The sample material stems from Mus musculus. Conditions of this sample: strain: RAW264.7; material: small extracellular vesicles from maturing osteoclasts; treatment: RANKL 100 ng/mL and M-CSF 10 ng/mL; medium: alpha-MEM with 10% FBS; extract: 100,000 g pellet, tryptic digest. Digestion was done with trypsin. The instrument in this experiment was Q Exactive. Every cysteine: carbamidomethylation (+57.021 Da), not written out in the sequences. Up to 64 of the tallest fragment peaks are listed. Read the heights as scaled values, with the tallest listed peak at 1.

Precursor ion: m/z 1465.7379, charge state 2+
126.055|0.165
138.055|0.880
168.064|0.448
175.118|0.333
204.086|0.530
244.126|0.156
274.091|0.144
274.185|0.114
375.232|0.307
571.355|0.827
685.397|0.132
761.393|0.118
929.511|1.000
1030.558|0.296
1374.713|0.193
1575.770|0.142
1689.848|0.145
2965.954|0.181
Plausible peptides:
#1 SGVISDNELQQALSNGTWTPFNPVTVR: fairly high
PTMs: none
Chemical formula: C128H200N36O43
Monoisotopic mass: 2929.4570 Da
Mass error: +1.4 ppm
Matched intensity: 57%
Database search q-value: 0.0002
Protein match: Programmed cell death protein 6 (Pdcd6, P12815)
Location: 40-66
Species: Mus musculus
Fragment annotation: 175.118: y(1), 274.185: y(2), 375.232: y(3), 571.355: y(5), 685.397: y(6), 929.511: y(8), 1030.558: y(9), 1374.713: y(12), 1575.770: y(14), 244.126: b(3)